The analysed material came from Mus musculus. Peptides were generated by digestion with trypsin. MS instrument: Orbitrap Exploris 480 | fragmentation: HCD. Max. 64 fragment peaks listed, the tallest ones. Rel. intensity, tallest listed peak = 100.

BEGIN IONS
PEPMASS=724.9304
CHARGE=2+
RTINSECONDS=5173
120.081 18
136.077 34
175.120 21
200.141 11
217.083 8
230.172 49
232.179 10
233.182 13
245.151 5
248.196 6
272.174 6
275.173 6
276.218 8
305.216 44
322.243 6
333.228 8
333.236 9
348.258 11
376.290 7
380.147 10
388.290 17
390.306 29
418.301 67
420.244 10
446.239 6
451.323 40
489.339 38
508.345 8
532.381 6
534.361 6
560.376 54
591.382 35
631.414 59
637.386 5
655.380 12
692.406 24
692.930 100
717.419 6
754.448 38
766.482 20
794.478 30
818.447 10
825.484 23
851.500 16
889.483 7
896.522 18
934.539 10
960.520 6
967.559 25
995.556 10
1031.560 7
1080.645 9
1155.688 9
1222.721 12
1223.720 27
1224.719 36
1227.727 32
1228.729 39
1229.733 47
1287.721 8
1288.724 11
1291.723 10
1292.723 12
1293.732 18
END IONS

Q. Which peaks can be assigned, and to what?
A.
- 451.32: y1
- 655.38: y3
- 818.45: y4
- 889.48: y5
- 960.52: y6
- 1031.56: y7
- 418.30: b1
- 489.34: b2
- 560.38: b3
- 631.41: b4
- 794.48: b5
- 851.50: b6
- 534.36: y2-CH4SO
- 591.38: y3-CH4SO
- 754.45: y4-CH4SO
- 825.48: y5-CH4SO
- 896.52: y6-CH4SO
- 967.56: y7-CH4SO
- 934.54: b7-CH4SO
- 390.31: a1
- 532.38: a3
- 766.48: a5
- 692.93: prec-CH4SO++
- 136.08: immonium Y
- 305.22: intact tag

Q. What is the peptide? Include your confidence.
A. {"[TMTpro]-LAAAYGM[Oxidation]K[TMTpro]": "secure"}